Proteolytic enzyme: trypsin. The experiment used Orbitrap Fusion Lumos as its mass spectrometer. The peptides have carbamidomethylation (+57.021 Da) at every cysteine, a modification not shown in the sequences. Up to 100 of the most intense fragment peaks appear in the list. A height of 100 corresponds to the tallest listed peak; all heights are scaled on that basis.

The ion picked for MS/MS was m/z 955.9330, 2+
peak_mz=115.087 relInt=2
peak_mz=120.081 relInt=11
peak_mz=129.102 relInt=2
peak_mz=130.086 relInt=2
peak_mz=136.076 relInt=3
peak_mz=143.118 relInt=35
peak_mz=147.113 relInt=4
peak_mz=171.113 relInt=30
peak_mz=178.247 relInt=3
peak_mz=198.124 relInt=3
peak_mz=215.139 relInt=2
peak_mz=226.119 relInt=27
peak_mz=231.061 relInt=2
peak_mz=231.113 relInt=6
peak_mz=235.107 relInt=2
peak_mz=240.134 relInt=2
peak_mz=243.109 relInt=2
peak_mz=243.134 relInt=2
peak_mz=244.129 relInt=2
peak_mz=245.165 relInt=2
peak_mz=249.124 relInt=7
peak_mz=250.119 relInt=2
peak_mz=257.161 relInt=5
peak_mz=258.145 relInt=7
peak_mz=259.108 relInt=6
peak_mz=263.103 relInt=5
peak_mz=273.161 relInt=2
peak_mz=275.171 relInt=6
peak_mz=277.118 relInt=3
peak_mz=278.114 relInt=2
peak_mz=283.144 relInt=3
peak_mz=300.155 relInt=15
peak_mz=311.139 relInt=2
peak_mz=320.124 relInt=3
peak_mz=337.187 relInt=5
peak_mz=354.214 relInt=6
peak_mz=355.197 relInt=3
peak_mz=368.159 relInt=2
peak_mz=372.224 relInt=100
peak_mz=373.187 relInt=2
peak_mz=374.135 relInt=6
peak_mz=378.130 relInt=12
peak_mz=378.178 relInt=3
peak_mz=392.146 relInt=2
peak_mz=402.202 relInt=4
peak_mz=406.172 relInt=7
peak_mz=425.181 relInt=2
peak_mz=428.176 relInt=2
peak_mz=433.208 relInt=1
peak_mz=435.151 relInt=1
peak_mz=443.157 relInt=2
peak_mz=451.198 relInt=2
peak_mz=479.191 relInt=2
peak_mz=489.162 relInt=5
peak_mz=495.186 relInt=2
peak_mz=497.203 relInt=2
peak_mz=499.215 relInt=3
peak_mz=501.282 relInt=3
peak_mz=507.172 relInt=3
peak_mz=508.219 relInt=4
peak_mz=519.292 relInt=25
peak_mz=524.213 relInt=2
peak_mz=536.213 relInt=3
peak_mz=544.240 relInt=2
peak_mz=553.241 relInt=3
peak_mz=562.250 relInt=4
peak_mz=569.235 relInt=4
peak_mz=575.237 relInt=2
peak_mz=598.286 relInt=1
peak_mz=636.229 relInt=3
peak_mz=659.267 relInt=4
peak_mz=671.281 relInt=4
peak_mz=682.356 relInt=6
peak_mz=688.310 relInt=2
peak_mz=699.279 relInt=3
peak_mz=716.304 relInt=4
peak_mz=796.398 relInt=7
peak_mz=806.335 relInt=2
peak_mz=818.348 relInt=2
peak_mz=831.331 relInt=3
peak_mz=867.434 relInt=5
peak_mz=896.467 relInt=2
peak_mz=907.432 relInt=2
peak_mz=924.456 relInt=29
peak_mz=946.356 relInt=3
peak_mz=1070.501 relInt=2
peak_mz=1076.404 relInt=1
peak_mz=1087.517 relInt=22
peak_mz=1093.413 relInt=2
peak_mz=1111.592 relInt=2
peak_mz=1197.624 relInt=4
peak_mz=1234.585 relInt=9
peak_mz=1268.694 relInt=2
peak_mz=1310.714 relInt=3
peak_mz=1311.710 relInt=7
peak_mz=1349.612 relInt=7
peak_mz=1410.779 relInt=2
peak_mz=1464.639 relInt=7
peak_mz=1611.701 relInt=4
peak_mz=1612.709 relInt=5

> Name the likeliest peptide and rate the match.
GLEFDDFYGANYFPQK
Confidence: 0.99

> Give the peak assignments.
372.224 y3+
143.118 a2+
171.113 b2+
924.456 y8+
226.119 internal-PQ
519.292 y4+
1087.517 y9+
300.155 b3+
378.130 internal-FDD
120.081 imm(F)
1234.585 y10+
406.172 internal-YGAN
796.398 y6+
1349.612 y11+
1464.639 y12+
258.145 y2-NH3+
249.124 internal-EF-CO
259.108 internal-EF-H2O
682.356 y5+
275.171 y2+
374.135 internal-EFD-H2O
354.214 y3-H2O+
867.434 y7+
263.103 internal-FD
1612.709 y13+ iso1
257.161 y2-H2O+
147.113 y1+
562.250 b5+
1611.701 y13+
659.267 b6-H2O+
355.197 y3-NH3+
136.076 imm(Y)
198.124 internal-PQ-CO
507.172 internal-EFDD
283.144 internal-FY-CO
277.118 internal-EF
501.282 y4-H2O+
235.107 internal-FD-CO
243.109 internal-GAN
243.134 internal-LE
311.139 internal-FY
278.114 internal-NY
425.181 internal-NYF
368.159 internal-FYG
392.146 internal-EFD
806.335 b7-H2O+
129.102 y1-H2O+
130.086 y1-NH3+
231.061 internal-DD
907.432 y8-NH3+
1070.501 y9-NH3+
544.240 b5-H2O+
215.139 internal-LE-CO
373.187 internal-FPQ
250.119 internal-NY-CO